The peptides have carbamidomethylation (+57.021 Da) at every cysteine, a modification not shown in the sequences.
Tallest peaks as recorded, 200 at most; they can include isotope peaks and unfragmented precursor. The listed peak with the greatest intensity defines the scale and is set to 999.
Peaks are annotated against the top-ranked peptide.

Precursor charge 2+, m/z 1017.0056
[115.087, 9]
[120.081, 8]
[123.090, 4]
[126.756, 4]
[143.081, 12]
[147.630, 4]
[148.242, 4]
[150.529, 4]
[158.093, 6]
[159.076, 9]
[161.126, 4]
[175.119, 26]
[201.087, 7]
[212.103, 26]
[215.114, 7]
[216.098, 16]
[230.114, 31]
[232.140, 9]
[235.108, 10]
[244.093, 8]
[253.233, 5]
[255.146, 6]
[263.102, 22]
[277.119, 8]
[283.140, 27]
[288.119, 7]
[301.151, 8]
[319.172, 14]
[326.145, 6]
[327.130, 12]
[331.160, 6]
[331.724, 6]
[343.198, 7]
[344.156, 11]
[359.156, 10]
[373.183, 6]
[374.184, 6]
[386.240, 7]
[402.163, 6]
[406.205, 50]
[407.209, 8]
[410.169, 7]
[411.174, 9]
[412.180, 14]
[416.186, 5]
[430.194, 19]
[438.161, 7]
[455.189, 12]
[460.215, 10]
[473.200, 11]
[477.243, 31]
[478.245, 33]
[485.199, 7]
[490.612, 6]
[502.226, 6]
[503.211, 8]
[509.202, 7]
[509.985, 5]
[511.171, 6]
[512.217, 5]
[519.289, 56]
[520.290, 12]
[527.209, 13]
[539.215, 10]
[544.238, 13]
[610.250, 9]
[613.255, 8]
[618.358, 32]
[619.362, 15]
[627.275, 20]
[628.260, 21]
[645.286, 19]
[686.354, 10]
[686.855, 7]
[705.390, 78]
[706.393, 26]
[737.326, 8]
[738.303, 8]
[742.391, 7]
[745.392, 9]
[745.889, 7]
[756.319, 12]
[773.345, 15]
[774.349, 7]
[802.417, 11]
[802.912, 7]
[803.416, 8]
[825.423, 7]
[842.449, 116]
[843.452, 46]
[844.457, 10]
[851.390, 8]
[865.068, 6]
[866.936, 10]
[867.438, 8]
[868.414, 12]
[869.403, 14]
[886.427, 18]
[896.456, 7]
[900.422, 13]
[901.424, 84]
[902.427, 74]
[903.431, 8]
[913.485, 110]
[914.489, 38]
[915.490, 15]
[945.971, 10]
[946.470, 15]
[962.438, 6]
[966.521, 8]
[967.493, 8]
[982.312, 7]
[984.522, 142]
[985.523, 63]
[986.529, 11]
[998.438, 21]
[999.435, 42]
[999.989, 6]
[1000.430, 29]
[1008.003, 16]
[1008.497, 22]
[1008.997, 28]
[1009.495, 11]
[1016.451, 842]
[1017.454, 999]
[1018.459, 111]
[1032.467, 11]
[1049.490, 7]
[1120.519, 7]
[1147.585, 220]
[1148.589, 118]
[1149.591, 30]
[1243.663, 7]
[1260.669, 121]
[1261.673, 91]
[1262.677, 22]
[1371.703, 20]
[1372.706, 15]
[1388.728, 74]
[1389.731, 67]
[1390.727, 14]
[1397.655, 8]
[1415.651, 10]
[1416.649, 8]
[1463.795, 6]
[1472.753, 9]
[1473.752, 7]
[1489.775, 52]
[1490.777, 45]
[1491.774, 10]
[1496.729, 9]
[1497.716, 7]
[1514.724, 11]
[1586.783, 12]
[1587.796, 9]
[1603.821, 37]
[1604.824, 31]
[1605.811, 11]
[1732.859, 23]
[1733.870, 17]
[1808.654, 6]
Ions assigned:
- y1 +R, 175.119
- y2 +G, 232.140
- y3 +S, 319.172
- y4 +S, 406.205
- y5 +L, 519.289
- y6 +V, 618.358
- y7 +S, 705.390
- y8 +H, 842.449
- y9 +A, 913.485
- y10 +A, 984.522
- y11 +Y, 1147.585
- y12 +L, 1260.669
- y13 +Q, 1388.728
- y14 +T, 1489.775
- y14^2+, 745.392
- y15 +N, 1603.821
- y15^2+, 802.417
- y16 +E, 1732.859
- y16^2+, 866.936
- y18^2+ +SA, 945.971
- b2 +AA, 143.081
- b3 +S, 230.114
- b4 +A, 301.151
- b5 +E, 430.194
- b6 +N, 544.238
- b7 +T, 645.286
- b8 +Q, 773.345
- b9 +L, 886.427
- b10 +Y, 1049.490
- b11 +A, 1120.519
- b14 +AHS, 1415.651
- b15 +V, 1514.724
- y1-17, 158.093
- y2-17, 215.114
- y8-17, 825.423
- y9-17, 896.456
- y10-18, 966.521
- y10-17, 967.493
- y13-17, 1371.703
- y13-17^2+, 686.354
- y14-17, 1472.753
- y15-17, 1586.783
- b3-18, 212.103
- b4-18, 283.140
- b5-18, 412.180
- b6-17, 527.209
- b7-18, 627.275
- b7-17, 628.260
- b8-17, 756.319
- b9-18, 868.414
- b9-17, 869.403
- b10-17, 1032.467
- b14-18, 1397.655
- a2, 115.087
- parent-18^2+, 1008.003
- parent-17^2+, 1008.497
- internal-AS, 159.076
- internal-AE, 201.087
- internal-NT, 216.098
- internal-YA, 235.108
- internal-EN, 244.093
- internal-SAE, 288.119
- internal-NTQ-18, 326.145
- internal-TQL, 343.198
- internal-NTQ, 344.156
- internal-ASAE, 359.156
- internal-SAEN, 402.163
- internal-ENTQ, 473.200
- y4 isotope, 407.209
- y5 isotope, 520.290
- y6 isotope, 619.362
- y13-17^2+ isotope, 686.855
- y7 isotope, 706.393
- y14^2+ isotope, 745.889
- b8 isotope, 774.349
- y15^2+ isotope, 802.912
- y15^2+ 2nd isotope, 803.416
- y8 isotope, 843.452
- y8 2nd isotope, 844.457
- y16^2+ isotope, 867.438
- y9 isotope, 914.489
- y9 2nd isotope, 915.490
- y18^2+ isotope, 946.470
- y10 isotope, 985.523
- y10 2nd isotope, 986.529
- parent-17^2+ isotope, 1008.997
- parent-17^2+ 2nd isotope, 1009.495
- y11 isotope, 1148.589
- y11 2nd isotope, 1149.591
- y12 isotope, 1261.673
- y12 2nd isotope, 1262.677
- y13-17 isotope, 1372.706
- y13 isotope, 1389.731
- y13 2nd isotope, 1390.727
- b14 isotope, 1416.649
- y14-17 isotope, 1473.752
- y14 isotope, 1490.777
- y14 2nd isotope, 1491.774
- y15-17 isotope, 1587.796
- y15 isotope, 1604.824
- y16 isotope, 1733.870
Best hit: AASAENTQLYAAHSVLSSGR
Match confidence: 99%
Elemental formula: C85H137N27O31
Precursor error: -0.4 ppm
Backbone bonds with an ion: 18 of 19
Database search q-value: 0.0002
Peptide ends: one end was not made by the enzyme
Order taken from the database: none

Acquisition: The sample originates from Prevotella intermedia ATCC 25611 = DSM 20706. Experimental condition: strain: ATCC 25611. The peptides result from digestion with trypsin. Data acquired on Orbitrap Fusion Lumos.